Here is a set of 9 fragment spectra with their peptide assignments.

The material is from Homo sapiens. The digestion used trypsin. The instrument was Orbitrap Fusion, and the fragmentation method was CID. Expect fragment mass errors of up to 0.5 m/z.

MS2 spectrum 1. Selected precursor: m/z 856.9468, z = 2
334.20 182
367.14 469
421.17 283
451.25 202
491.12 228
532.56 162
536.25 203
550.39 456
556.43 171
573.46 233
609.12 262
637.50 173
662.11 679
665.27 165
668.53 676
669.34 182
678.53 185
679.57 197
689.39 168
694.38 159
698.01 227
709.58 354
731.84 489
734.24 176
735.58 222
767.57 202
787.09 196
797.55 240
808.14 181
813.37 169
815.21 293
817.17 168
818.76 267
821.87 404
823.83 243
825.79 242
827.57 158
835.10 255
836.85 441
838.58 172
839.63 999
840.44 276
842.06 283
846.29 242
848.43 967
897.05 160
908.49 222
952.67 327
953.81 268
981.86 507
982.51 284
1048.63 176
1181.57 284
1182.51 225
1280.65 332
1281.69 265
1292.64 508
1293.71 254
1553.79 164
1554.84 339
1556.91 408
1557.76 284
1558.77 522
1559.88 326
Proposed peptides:
  (tmtpro)-QVSSVNEEDFVR - 0.90
Mods: a TMTpro tag on the N-terminus | Theoretical neutral mass: 1711.8702 Da | Organism: Homo sapiens | Order not fixed by the main ion series: S3-V5, N6-E7, F10-R12
Peaks accounted for:
| m/z | ion |
|---|---|
| 421.17 | y3 |
| 532.56 | b2 |
| 536.25 | y4 |
| 665.27 | y5 |
| 678.53 | a4 |
| 689.39 | b4-NH3 |
| 848.43 | precursor-H2O++ |
| 908.49 | y7 |
| 1048.63 | b7 |
| 1181.57 | y10 |
| 1182.51 | y10 13C |
| 1280.65 | y11 |
| 1281.69 | y11 13C |
| 1292.64 | b9 |
| 1293.71 | b9 13C |

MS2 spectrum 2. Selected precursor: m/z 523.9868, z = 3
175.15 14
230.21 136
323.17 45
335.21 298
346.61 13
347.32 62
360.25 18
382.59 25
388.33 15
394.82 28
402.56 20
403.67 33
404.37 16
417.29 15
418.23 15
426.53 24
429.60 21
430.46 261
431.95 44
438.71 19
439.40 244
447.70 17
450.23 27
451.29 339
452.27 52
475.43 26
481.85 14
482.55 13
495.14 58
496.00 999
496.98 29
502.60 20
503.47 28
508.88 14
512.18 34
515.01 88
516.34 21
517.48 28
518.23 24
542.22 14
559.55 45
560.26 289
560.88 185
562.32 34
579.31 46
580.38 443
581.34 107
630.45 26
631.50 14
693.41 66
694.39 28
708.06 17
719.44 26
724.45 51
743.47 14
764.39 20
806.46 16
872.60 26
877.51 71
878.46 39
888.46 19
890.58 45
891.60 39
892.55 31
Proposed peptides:
  (tmtpro)-AVMISAIEK(tmtpro) - 0.90
  (tmtpro)-M(ox)QLLGQQK(tmtpro) - 0.05
More than one peptide fits the precursor and some of the fragments.
Mods: a TMTpro tag on the N-terminus and a TMTpro tag on K9 | Theoretical neutral mass: 1568.9457 Da | Order not fixed by the main ion series: A1-V2, M3-I4
Peaks accounted for under the best match:
| m/z | ion |
|---|---|
| 426.53 | y5++ |
| 430.46 | b6-H2O++ |
| 439.40 | b6++ |
| 451.29 | y1 |
| 452.27 | y1 13C |
| 475.43 | b2 |
| 496.00 | b7++ |
| 560.26 | b8++ |
| 562.32 | y2-H2O |
| 580.38 | y2 |
| 581.34 | y2 13C |
| 693.41 | y3 |
| 694.39 | y3 13C |
| 719.44 | b4 |
| 764.39 | y4 |
| 877.51 | b6 |
| 878.46 | b6 13C |

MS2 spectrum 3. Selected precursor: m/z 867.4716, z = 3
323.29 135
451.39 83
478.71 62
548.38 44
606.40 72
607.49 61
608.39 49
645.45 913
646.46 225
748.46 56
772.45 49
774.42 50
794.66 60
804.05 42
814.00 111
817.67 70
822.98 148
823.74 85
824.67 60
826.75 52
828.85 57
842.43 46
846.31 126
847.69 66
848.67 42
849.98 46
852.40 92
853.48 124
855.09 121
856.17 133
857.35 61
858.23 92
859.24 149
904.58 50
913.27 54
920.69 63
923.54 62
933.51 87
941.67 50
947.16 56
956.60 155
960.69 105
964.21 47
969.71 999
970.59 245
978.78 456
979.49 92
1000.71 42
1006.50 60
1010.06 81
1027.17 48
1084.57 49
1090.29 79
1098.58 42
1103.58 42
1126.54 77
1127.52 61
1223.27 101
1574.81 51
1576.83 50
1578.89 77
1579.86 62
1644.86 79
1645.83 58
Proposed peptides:
  (tmtpro)-TLSPSSGYSSQSGTPTLPPK(tmtpro) - 0.90
Mods: a TMTpro tag on the N-terminus and a TMTpro tag on K20 | Theoretical neutral mass: 2599.3990 Da | Organism: Homo sapiens | Order not fixed by the main ion series: L2-S3, P4-T14, P15-L17
Peaks accounted for:
| m/z | ion |
|---|---|
| 323.29 | y3++ |
| 451.39 | y1 |
| 548.38 | y2 |
| 606.40 | b3 |
| 645.45 | y3 |
| 646.46 | y3 13C |
| 814.00 | b14-H2O++ |
| 822.98 | b14++ |
| 853.48 | y14-H2O++ |
| 956.60 | y6 |
| 969.71 | b17-H2O++ |
| 978.78 | b17++ |
| 1027.17 | b18++ |
| 1098.58 | y19++ |
| 1644.86 | b14 |
| 1645.83 | b14 13C |

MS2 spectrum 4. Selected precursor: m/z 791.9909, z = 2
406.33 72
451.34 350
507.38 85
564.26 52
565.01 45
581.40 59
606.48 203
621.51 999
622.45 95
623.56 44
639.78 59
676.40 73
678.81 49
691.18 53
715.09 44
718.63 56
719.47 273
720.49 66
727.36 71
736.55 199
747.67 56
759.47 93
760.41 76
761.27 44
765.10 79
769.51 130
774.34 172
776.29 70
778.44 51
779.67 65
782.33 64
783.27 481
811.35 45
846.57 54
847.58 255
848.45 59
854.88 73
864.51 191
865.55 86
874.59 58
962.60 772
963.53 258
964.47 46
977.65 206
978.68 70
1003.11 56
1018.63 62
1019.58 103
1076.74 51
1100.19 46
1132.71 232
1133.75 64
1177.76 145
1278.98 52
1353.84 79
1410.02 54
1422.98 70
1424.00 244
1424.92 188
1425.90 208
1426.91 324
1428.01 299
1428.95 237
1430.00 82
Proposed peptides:
  (tmtpro)-TTVIQDGIK(tmtpro) - 0.99
Mods: a TMTpro tag on the N-terminus and a TMTpro tag on K9 | Theoretical neutral mass: 1581.9587 Da | Organism: Homo sapiens | Order not fixed by the main ion series: none
Peaks accounted for:
| m/z | ion |
|---|---|
| 406.33 | b1 |
| 451.34 | y1 |
| 507.38 | b2 |
| 606.48 | b3 |
| 621.51 | y3 |
| 622.45 | y3 13C |
| 718.63 | y4-H2O |
| 719.47 | b4 |
| 720.49 | b4 13C |
| 736.55 | y4 |
| 783.27 | precursor-H2O++ |
| 846.57 | y5-H2O |
| 847.58 | b5 |
| 848.45 | b5 13C |
| 864.51 | y5 |
| 865.55 | y5 13C |
| 962.60 | b6 |
| 963.53 | b6 13C |
| 977.65 | y6 |
| 978.68 | y6 13C |
| 1019.58 | b7 |
| 1076.74 | y7 |
| 1132.71 | b8 |
| 1133.75 | b8 13C |
| 1177.76 | y8 |

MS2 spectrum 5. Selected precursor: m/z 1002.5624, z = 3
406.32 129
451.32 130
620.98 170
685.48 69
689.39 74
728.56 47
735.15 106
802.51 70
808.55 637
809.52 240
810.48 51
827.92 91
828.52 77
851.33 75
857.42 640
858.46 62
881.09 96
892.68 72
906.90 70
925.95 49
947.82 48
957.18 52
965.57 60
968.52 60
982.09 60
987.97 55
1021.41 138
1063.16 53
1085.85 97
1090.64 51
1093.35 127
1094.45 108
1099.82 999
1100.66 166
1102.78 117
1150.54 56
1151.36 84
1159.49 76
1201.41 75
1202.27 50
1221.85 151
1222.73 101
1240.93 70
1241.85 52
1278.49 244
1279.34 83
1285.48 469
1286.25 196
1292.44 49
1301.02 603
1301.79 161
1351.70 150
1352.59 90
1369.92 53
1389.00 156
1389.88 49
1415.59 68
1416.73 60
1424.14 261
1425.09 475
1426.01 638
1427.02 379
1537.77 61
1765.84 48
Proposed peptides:
  (tmtpro)-TPWLYEQEGEVEK(tmtpro)PFIK(tmtpro) - 0.99
Mods: a TMTpro tag on the N-terminus, a TMTpro tag on K13 and a TMTpro tag on K17 | Theoretical neutral mass: 3004.6731 Da | Organism: Homo sapiens | Order not fixed by the main ion series: P2-W3, E6-Q7, G9-E10, P14-F15
Peaks accounted for:
| m/z | ion |
|---|---|
| 406.32 | b1 |
| 451.32 | y1 |
| 620.98 | y5++ |
| 685.48 | y6++ |
| 689.39 | b3 |
| 735.15 | y7++ |
| 802.51 | b4 |
| 808.55 | y4 |
| 809.52 | y4 13C |
| 827.92 | y9++ |
| 892.68 | y10++ |
| 965.57 | b5 |
| 1021.41 | y12++ |
| 1090.64 | b13-H2O++ |
| 1099.82 | b13++ |
| 1102.78 | y13++ |
| 1221.85 | b15++ |
| 1240.93 | y5 |
| 1241.85 | y5 13C |
| 1278.49 | b16++ |
| 1301.02 | y16++ |
| 1351.70 | b8 |
| 1352.59 | b8 13C |
| 1369.92 | y6 |
| 1537.77 | b10 |
| 1765.84 | b12 |

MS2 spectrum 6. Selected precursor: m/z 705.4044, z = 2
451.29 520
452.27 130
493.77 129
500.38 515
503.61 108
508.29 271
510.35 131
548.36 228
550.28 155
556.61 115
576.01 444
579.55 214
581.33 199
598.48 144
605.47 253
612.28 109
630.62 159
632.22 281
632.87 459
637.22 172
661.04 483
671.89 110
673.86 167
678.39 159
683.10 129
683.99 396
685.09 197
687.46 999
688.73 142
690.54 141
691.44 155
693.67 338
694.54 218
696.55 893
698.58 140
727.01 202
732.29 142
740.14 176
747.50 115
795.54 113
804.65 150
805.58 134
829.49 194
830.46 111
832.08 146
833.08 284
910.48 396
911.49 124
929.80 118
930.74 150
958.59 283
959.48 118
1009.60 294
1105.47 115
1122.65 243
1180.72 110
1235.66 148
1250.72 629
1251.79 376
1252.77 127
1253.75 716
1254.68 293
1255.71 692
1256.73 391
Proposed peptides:
  (tmtpro)-FEEAEVIIR - 0.99
Mods: a TMTpro tag on the N-terminus | Theoretical neutral mass: 1408.7887 Da | Organism: Homo sapiens | Order not fixed by the main ion series: E3-E5
Peaks accounted for:
| m/z | ion |
|---|---|
| 500.38 | y4 |
| 581.33 | b2 |
| 696.55 | precursor-H2O++ |
| 829.49 | y7 |
| 830.46 | y7 13C |
| 910.48 | b5 |
| 911.49 | b5 13C |
| 958.59 | y8 |
| 959.48 | y8 13C |
| 1009.60 | b6 |
| 1122.65 | b7 |
| 1235.66 | b8 |

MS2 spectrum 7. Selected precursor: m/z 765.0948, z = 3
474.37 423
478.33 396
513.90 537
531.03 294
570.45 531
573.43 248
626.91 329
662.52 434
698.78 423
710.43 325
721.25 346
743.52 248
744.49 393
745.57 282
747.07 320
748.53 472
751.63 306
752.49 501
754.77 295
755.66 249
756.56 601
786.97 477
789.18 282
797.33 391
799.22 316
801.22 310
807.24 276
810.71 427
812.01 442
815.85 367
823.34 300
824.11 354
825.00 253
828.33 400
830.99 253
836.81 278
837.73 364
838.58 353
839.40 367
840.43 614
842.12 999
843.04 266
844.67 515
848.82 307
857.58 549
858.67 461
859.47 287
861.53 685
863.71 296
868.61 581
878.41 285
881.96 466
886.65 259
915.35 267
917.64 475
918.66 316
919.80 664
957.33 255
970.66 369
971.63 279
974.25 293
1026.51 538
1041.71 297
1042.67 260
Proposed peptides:
  (tmtpro)-GMEFEGAIIALFHLLATR - 0.99
Mods: a TMTpro tag on the N-terminus | Theoretical neutral mass: 2292.2625 Da | Organism: Homo sapiens | Order not fixed by the main ion series: G1-E3, F4-E5, G6-A7, A16-R18
Peaks accounted for:
| m/z | ion |
|---|---|
| 573.43 | y5 |
| 626.91 | b9++ |
| 662.52 | b10++ |
| 698.78 | y13++ |
| 710.43 | y6 |
| 836.81 | y15++ |
| 857.58 | y7 |
| 917.64 | b14++ |
| 970.66 | y8 |
| 971.63 | y8 13C |
| 974.25 | b15++ |
| 1026.51 | b7 |
| 1041.71 | y9 |

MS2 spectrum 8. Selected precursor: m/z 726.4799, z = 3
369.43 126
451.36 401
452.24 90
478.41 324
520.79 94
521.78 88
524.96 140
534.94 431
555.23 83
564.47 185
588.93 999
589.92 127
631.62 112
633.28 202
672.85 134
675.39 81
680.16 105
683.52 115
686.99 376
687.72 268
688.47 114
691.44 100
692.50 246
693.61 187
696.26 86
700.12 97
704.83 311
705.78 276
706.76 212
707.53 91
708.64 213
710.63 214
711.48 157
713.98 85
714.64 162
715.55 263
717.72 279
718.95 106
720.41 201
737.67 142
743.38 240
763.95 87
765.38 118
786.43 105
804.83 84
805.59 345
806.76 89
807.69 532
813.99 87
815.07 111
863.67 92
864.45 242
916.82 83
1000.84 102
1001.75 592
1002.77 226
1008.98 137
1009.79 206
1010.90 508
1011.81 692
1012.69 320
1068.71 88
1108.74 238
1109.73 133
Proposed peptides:
  (tmtpro)-K(tmtpro)PTLQPVLQLK(tmtpro) - 0.99
Mods: a TMTpro tag on the N-terminus, a TMTpro tag on K1 and a TMTpro tag on K11 | Theoretical neutral mass: 2176.4129 Da | Organism: Homo sapiens | Order not fixed by the main ion series: T3-L4, P6-V7
Peaks accounted for:
| m/z | ion |
|---|---|
| 369.43 | b1++ |
| 451.36 | y1 |
| 452.24 | y1 13C |
| 524.96 | b4++ |
| 564.47 | y2 |
| 588.93 | b5++ |
| 672.85 | y9++ |
| 686.99 | b7++ |
| 692.50 | y3 |
| 737.67 | b1 |
| 805.59 | y4 |
| 806.76 | y4 13C |
| 807.69 | b9++ |
| 1001.75 | y6 |
| 1002.77 | y6 13C |

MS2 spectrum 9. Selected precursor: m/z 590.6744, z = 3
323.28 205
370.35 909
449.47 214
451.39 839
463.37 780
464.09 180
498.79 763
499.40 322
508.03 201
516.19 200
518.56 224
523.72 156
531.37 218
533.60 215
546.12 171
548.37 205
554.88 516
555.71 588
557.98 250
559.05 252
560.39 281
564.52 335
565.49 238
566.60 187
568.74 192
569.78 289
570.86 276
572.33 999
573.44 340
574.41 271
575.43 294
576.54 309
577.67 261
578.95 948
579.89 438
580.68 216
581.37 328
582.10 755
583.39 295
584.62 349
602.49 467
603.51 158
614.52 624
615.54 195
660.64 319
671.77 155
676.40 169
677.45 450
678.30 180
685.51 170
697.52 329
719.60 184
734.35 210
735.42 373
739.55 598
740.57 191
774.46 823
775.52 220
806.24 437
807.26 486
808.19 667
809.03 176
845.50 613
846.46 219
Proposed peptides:
  (tmtpro)-ILAHWAC(cam)YK(tmtpro) - 0.99
Mods: a TMTpro tag on the N-terminus, carbamidomethylation on C7 and a TMTpro tag on K9 | Theoretical neutral mass: 1768.9944 Da | Organism: Homo sapiens | Order not fixed by the main ion series: I1-L2
Peaks accounted for:
| m/z | ion |
|---|---|
| 370.35 | b4++ |
| 451.39 | y1 |
| 463.37 | b5++ |
| 498.79 | b6++ |
| 531.37 | b2 |
| 578.95 | b7++ |
| 602.49 | b3 |
| 603.51 | b3 13C |
| 614.52 | y2 |
| 615.54 | y2 13C |
| 660.64 | b8++ |
| 739.55 | b4 |
| 740.57 | b4 13C |
| 774.46 | y3 |
| 775.52 | y3 13C |
| 845.50 | y4 |
| 846.46 | y4 13C |